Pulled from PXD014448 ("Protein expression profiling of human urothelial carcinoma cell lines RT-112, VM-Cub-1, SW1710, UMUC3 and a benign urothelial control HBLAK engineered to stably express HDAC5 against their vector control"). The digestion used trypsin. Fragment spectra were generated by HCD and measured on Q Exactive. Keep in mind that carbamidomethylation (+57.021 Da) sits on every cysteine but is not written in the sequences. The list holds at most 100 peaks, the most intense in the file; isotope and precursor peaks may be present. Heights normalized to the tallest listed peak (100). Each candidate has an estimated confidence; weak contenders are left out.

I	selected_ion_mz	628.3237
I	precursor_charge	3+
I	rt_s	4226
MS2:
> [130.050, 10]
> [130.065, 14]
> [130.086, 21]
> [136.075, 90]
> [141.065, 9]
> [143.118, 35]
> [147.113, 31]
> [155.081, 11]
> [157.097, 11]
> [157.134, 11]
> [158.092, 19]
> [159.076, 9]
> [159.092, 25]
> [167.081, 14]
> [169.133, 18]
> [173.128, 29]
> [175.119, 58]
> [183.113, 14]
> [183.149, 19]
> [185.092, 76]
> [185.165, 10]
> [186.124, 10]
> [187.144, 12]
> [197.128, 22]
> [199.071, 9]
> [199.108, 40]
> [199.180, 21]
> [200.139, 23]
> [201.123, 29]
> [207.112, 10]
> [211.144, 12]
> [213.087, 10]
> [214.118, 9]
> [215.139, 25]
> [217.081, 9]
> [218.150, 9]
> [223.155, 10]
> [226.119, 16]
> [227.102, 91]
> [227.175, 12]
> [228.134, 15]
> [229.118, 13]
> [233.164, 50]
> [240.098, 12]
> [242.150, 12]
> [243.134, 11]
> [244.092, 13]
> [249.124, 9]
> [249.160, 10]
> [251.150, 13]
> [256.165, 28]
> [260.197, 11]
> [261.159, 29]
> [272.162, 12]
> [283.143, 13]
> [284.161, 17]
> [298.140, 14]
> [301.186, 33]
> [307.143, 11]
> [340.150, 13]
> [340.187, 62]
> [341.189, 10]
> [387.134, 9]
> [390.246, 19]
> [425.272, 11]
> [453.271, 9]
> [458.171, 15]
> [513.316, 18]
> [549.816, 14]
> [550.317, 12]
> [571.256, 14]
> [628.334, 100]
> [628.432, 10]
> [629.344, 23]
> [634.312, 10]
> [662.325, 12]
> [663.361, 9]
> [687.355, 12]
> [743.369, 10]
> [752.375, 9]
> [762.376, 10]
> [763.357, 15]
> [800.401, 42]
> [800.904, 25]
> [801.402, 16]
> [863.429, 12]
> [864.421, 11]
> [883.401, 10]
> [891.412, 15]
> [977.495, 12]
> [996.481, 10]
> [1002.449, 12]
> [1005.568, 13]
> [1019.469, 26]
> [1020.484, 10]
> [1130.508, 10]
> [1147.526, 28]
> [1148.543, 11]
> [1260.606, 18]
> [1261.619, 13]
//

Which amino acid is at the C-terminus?
Lysine, written K.

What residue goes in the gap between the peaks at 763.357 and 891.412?
The difference is 128.055, which corresponds to glutamine (Q), residue mass 128.059.

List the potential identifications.
[+42.0106]-AAVPELLQQQEEDRSK
Estimated confidence: confident

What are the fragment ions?
y1-NH3 (130.086), y1 (147.113), a2 (157.097), b2-H2O (167.081), b2 (185.092), a3 (256.165), b3 (284.161), internal-PEL (340.187), internal-PEL 13C (341.189), y3 (390.246), internal-PELL (453.271), y5 (634.312), y11++ (687.355), y12-NH3++ (743.369), y6 (763.357), y13++ (800.401), y13++ 13C (800.904), y13++ 13C2 (801.402), y7 (891.412), y8-NH3 (1002.449), y8 (1019.469), y9-NH3 (1130.508), y9 (1147.526), y10 (1260.606), y10 13C (1261.619)

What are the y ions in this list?
y1, y3, y5, y6, y7, y8, y9, y10, y11 and y13.

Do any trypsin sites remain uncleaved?
1 missed, following R14.

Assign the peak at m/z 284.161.
m/z: 284.161 | Ion: b3 | Description: the first 3 residues (AAV), charge 1+

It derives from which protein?
Sorting nexin-5 (SNX5, Q9Y5X3), residues 2 to 17.